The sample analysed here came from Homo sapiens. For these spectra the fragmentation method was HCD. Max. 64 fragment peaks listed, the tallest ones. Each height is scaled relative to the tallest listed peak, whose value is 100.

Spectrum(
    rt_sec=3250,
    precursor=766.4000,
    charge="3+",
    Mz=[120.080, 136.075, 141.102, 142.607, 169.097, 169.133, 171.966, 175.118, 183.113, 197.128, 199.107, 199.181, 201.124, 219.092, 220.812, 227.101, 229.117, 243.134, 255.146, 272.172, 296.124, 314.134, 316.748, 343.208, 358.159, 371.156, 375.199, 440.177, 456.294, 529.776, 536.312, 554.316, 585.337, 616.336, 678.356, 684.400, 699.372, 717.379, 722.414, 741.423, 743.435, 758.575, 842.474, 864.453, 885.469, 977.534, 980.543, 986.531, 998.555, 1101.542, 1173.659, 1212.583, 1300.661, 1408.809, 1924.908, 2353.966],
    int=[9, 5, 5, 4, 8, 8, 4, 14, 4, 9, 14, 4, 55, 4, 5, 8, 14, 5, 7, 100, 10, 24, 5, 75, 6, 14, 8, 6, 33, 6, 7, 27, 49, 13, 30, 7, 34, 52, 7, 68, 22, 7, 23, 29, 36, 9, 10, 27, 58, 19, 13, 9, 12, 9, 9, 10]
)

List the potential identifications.
- TPEILYPALPTDGSTGVELAPR [90%]

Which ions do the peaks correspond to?
136.08 immonium Y; 141.10 PA-CO internal; 169.10 PA internal; 175.12 y1; 199.11 b2; 201.12 VE-CO internal; 227.10 PE internal; 229.12 VE internal; 243.13 EI internal; 255.15 y2-NH3; 272.17 y2; 296.12 PTD-H2O internal; 314.13 PTD internal; 343.21 y3; 371.16 PTDG internal; 456.29 y4; 536.31 b5-H2O; 554.32 b5; 585.34 y5; 616.34 PEILY internal; 684.40 y6; 699.37 b6-H2O; 717.38 b6; 741.42 y7; 842.47 y8; 885.47 b8; 980.54 b9-H2O; 986.53 y10; 998.56 b9; 1101.54 y11

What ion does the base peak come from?
The ion y2 gives the peak at m/z 272.172; it corresponds to the last 2 residues (PR), charge 1+.

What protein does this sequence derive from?
Protocadherin gamma-A5 (PCDHGA5, Q9Y5G8), residues 559 to 580.

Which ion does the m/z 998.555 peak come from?
What appears at m/z 998.555 is b9, namely the first 9 residues (TPEILYPAL), charge 1+.

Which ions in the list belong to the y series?
y1, y2, y3, y4, y5, y6, y7, y8, y10 and y11.